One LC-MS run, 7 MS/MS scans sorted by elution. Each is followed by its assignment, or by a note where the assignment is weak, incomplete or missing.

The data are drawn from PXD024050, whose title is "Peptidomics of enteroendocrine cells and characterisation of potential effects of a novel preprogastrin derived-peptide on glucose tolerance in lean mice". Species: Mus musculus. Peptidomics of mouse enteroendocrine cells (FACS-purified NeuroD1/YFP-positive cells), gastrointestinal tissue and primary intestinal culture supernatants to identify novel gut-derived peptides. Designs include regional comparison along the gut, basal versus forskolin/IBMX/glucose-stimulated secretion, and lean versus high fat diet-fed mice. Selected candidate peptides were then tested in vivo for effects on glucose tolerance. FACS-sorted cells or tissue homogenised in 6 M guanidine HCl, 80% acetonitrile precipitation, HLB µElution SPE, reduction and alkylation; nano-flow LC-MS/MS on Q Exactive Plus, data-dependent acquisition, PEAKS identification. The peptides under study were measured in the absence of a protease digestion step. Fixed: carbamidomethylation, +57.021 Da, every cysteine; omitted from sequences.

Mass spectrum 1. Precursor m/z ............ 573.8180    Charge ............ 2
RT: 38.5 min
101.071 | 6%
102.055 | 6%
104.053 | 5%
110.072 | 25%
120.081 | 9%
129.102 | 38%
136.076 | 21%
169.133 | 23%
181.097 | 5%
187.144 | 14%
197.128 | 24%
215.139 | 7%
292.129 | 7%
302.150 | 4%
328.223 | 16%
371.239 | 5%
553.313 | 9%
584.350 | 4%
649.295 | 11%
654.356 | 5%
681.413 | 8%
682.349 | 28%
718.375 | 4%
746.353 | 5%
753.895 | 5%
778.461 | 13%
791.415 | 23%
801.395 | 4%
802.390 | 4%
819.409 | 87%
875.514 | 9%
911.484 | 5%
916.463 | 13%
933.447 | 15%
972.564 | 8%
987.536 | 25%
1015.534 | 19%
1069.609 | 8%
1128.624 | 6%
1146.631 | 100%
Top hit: RVAPEEHPVL 90%
Peak labels: 1146.631 [parent+]; 819.409 [b(7)+]; 682.349 [b(6)+]; 987.536 [a(9)+]; 110.072 [Imm-H]; 791.415 [a(7)+]; 1015.534 [b(9)+]; 328.223 [y(3)+]; 916.463 [b(8)+]; 553.313 [b(5)+]; 102.055 [Imm-E]; 654.356 [a(6)+]; 802.390 [b(7)-NH3+]; 801.395 [b(7)-H2O+]

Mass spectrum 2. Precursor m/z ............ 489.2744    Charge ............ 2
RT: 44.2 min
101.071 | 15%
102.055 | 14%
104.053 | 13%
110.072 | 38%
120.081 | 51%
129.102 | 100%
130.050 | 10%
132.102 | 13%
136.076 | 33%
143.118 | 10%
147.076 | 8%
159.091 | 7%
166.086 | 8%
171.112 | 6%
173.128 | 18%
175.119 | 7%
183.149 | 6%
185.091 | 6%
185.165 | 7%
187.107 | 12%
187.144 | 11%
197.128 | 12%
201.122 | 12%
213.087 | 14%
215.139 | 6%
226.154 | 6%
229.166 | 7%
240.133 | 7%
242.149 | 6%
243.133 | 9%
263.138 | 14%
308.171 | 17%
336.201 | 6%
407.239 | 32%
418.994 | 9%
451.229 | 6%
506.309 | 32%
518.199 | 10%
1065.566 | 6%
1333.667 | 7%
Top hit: AVHVVPDQL 90%
Peak labels: 110.072 [Imm-H]; 506.309 [b(5)+]; 407.239 [b(4)+]; 308.171 [b(3)+]; 101.071 [Imm-Q]; 132.102 [y(1)+]; 143.118 [a(2)+]; 243.133 [y(2)-NH3+]; 171.112 [b(2)+]; 242.149 [y(2)-H2O+]; 336.201 [int(VHV)]

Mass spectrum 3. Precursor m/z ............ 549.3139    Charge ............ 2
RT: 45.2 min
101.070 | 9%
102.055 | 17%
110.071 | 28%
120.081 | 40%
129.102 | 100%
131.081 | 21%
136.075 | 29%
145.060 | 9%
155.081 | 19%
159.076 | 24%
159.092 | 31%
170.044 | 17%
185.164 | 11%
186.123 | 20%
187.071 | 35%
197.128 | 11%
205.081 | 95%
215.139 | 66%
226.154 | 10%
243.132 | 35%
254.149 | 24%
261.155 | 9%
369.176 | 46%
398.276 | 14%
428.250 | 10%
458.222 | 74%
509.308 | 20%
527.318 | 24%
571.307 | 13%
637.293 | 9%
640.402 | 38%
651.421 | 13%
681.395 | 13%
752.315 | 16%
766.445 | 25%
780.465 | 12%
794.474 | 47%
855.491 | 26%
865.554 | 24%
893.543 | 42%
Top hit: LEGKVLPGVDA 95%
Peak labels: 205.081 [y(2)+]; 458.222 [y(5)+]; 215.139 [a(2)+]; 794.474 [b(8)+]; 369.176 [int(PGVD)]; 893.543 [b(9)+]; 640.402 [b(6)+]; 187.071 [y(2)-H2O+]; 243.132 [b(2)+]; 855.491 [y(9)+]; 527.318 [b(5)+]; 865.554 [a(9)+]; 254.149 [int(PGV)]; 509.308 [b(5)-H2O+]; 186.123 [int(GK)]; 155.081 [int(PG)]; 102.055 [Imm-E]; 398.276 [int(GKVL)]; 571.307 [y(6)+]; 780.465 [y(8)-H2O+]; 428.250 [b(4)+]

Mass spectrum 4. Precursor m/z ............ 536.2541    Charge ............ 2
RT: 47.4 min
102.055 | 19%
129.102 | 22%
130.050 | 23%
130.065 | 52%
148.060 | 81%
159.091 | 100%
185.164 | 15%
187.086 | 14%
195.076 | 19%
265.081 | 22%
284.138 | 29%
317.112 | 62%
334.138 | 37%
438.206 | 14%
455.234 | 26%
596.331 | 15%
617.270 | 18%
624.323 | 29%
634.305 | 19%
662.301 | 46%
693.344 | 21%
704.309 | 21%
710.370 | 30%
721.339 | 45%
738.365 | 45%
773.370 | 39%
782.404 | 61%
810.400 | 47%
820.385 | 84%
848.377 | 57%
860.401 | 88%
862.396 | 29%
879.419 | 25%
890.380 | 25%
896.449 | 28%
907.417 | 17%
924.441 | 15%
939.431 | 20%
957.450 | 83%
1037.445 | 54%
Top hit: NPSRPWWE 98%
Peak labels: 159.091 [Imm-W]; 860.401 [y(6)+]; 957.450 [y(7)+]; 148.060 [y(1)+]; 810.400 [int(PSRPWW)]; 738.365 [b(6)+]; 721.339 [b(6)-NH3+]; 773.370 [y(5)+]; 334.138 [y(2)+]; 710.370 [a(6)+]; 284.138 [int(PW)]; 624.323 [int(PSRPW)]; 896.449 [a(7)+]; 455.234 [b(4)+]; 130.050 [y(1)-H2O+]; 195.076 [b(2)-NH3+]; 102.055 [Imm-E]; 617.270 [y(4)+]; 907.417 [b(7)-NH3+]; 924.441 [b(7)+]; 438.206 [b(4)-NH3+]

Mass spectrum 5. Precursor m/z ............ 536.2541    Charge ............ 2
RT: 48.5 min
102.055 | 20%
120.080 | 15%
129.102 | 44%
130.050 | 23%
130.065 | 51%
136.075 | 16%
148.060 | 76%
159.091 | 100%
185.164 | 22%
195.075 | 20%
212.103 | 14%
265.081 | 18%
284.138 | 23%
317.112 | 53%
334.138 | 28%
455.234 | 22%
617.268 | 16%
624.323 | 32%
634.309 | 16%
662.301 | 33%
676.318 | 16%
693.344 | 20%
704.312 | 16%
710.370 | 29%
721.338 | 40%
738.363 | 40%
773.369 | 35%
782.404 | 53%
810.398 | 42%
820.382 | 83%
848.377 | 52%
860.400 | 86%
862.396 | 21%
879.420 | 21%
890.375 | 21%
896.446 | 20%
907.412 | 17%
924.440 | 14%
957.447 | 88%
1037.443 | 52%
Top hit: NPSRPWWE 95%
Peak labels: 159.091 [Imm-W]; 957.447 [y(7)+]; 860.400 [y(6)+]; 148.060 [y(1)+]; 810.398 [int(PSRPWW)]; 738.363 [b(6)+]; 721.338 [b(6)-NH3+]; 773.369 [y(5)+]; 624.323 [int(PSRPW)]; 710.370 [a(6)+]; 334.138 [y(2)+]; 130.050 [y(1)-H2O+]; 284.138 [int(PW)]; 455.234 [b(4)+]; 102.055 [Imm-E]; 195.075 [b(2)-NH3+]; 896.446 [a(7)+]; 907.412 [b(7)-NH3+]; 617.268 [y(4)+]; 212.103 [b(2)+]; 924.440 [b(7)+]

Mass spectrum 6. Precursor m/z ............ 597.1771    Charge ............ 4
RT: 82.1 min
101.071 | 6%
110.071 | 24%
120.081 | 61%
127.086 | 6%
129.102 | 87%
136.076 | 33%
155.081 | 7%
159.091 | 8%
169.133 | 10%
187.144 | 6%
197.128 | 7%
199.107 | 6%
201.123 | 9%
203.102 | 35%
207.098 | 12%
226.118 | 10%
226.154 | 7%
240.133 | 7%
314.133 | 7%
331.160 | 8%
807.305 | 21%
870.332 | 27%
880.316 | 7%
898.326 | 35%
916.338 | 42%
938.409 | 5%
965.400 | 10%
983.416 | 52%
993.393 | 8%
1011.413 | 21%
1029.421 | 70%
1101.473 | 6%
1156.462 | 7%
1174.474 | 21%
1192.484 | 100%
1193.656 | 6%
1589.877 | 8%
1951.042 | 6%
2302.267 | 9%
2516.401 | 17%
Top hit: not identified

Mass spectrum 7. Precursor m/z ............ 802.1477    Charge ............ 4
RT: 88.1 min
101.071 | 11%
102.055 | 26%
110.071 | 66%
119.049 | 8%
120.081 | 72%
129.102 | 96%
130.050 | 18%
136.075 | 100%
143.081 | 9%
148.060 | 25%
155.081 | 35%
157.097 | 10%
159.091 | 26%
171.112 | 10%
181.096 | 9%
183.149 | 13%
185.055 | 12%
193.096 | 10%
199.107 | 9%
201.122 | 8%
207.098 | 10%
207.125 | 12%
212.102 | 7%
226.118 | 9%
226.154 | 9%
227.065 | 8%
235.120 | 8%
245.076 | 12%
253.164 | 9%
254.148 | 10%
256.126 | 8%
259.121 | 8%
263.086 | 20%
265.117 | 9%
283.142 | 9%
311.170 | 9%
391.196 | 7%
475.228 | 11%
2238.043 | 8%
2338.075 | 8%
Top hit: not identified